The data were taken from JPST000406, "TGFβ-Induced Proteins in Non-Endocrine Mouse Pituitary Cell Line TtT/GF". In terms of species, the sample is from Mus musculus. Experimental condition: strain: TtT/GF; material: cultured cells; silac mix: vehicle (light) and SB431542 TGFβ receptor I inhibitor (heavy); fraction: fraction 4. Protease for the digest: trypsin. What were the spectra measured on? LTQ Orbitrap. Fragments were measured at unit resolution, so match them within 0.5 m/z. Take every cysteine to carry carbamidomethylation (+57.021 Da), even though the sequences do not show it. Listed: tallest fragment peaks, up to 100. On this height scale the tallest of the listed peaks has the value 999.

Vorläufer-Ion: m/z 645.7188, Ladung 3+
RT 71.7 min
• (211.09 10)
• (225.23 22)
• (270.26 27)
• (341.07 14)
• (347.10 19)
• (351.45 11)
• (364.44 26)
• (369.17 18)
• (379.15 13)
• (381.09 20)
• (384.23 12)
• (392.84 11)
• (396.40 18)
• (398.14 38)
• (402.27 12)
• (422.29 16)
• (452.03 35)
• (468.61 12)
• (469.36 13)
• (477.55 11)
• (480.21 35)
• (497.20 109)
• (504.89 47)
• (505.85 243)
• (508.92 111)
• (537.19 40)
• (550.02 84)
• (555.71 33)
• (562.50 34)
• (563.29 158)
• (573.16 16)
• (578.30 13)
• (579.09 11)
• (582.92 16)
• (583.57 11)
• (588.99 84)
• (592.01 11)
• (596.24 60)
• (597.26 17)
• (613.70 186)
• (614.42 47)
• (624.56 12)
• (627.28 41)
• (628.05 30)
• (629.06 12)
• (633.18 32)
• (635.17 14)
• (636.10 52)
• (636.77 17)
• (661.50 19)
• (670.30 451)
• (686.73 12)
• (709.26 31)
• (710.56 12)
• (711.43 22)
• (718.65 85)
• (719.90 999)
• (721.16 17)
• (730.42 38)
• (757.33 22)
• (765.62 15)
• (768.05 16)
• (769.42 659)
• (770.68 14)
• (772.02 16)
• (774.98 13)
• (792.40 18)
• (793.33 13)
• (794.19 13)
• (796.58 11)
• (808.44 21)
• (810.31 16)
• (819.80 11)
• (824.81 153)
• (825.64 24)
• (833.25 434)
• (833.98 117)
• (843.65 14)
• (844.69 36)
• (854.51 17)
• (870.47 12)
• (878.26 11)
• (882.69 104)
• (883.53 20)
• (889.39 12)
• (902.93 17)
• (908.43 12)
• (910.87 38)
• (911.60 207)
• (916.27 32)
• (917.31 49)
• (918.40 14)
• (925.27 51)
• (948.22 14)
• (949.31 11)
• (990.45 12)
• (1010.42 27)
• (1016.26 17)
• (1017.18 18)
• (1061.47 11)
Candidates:
1) LGVQVVITDPEK(+6.02)LDQIR(+6.02) (99%)
Mods: a heavy SILAC label on K12 and a heavy SILAC label on R17; Calculated mass: 1934.1239 Da; Precursor mass error: +5.5 ppm; Backbone bonds with an ion: 11 of 16; Precursor neutral mass: 1934.135 Da; Order taken from the database: P10-L13, Q15-R17
Ion assignments: 398.14 = b4, 497.20 = b5, 505.85 = y8²⁺, 537.19 = y4, 550.02 = y14-H2O³⁺, 563.29 = y9²⁺, 588.99 = y15³⁺, 596.24 = b6, 597.26 = b6 iso1, 613.70 = y10²⁺, 670.30 = y11²⁺, 709.26 = b7, 719.90 = y12²⁺, 757.33 = b14²⁺, 769.42 = y13²⁺, 824.81 = y14-NH3²⁺ or y14-H2O²⁺, 833.25 = y14²⁺, 882.69 = y15²⁺, 911.60 = y16²⁺, 1010.42 = y8